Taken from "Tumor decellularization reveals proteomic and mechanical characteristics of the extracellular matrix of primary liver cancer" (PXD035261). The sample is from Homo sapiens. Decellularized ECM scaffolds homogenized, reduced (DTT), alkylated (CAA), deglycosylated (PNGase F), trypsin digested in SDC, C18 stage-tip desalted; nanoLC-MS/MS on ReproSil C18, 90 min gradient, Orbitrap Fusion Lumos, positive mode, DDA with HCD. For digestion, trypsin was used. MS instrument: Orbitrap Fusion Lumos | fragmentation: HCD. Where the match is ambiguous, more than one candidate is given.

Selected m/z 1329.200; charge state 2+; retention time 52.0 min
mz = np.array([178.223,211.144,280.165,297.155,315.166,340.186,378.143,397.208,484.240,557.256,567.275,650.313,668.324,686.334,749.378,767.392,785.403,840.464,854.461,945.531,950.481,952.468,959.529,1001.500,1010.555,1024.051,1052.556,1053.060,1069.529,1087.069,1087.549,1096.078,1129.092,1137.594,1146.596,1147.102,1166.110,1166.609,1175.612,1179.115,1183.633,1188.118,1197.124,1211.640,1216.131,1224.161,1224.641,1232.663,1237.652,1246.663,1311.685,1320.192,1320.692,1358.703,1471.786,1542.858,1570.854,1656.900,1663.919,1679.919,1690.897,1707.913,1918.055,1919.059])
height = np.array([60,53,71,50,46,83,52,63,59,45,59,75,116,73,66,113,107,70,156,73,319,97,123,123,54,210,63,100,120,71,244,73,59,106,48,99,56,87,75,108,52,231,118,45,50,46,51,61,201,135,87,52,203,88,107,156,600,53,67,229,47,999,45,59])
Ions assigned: 211.144 = int(PL); 297.155 = b3-H2O; 315.166 = b3; 340.186 = int(PIE); 397.208 = b4-NH3; 484.240 = int(PIEGS); 854.461 = b15++; 950.481 = y9; 959.529 = b17++; 1001.500 = b9; 1024.051 = b18++; 1052.556 = b19++; 1053.060 = b19++ M+1; 1069.529 = y10-H2O; 1087.069 = b20-H2O++; 1087.549 = y10; 1096.078 = b20++; 1137.594 = b21-H2O++; 1146.596 = b21++; 1147.102 = b21++ M+1; 1183.633 = a11; 1188.118 = b22-H2O++; 1197.124 = b22++; 1211.640 = b11; 1237.652 = b23-H2O++; 1246.663 = b23++; 1320.192 = prec-H2O++; 1320.692 = prec-NH3++; 1358.703 = b12; 1471.786 = b13; 1542.858 = a14; 1570.854 = b14; 1656.900 = y15; 1679.919 = a15; 1690.897 = b15-NH3; 1707.913 = b15; 1918.055 = b17; 1919.059 = b17 M+1
Possible peptides:
* LNSVQSSERPLFLVHPIEGSTTVF | 99%
Modifications: none
Matched intensity: 75%
Cleavages seen: 14 of 23
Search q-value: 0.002
Source protein: Fatty acid synthase (FASN, P49327)
Organism: Homo sapiens
Observed mass: 2656.385 Da
Order not fixed by the main ion series: L1-S3, V4-R9, P10-L11, P16-I17